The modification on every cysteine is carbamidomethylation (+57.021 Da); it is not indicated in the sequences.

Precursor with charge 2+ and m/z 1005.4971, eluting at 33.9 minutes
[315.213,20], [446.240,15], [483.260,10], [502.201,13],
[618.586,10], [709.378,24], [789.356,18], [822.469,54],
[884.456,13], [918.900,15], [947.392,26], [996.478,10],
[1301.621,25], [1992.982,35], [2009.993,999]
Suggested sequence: VPNADLVLLQCPEDMPAK, 60% / other, 40%
Marked peaks:
446.240,y4
947.392,y8
1301.621,y11
709.378,b7
822.469,b8
2009.993,precursor

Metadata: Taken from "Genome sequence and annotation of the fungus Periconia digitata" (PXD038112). Sample origin: Periconia digitata. Sample conditions: strain: Y3 (CNCM I-4278); material: mycelium. Cleavage enzyme: trypsin. These spectra were measured on timsTOF Pro.